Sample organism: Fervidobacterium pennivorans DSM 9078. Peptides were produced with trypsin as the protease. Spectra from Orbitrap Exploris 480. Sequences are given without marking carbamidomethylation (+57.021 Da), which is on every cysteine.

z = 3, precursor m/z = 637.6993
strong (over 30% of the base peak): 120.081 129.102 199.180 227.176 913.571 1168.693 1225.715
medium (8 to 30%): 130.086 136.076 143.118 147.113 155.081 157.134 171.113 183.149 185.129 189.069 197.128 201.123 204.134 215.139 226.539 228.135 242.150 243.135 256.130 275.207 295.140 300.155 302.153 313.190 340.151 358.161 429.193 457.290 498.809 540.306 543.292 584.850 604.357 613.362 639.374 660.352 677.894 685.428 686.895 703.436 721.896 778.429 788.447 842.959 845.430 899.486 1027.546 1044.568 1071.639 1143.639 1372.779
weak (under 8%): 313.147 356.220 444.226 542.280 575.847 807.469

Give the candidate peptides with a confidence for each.
LIEIDALVQQKVDELGK, very strong

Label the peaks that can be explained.
129.102 y1-H2O; 130.086 y1-NH3; 147.113 y1; 199.180 a2; 204.134 y2; 227.176 b2; 300.155 IDA internal; 340.151 EID-H2O internal; 356.220 b3; 358.161 EID internal; 660.352 y6; 721.896 y13²⁺; 788.447 y7; 842.959 y15²⁺; 1027.546 y9-NH3; 1044.568 y9; 1143.639 y10

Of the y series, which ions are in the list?
y1, y2, y6, y7, y9, y10, y13 and y15.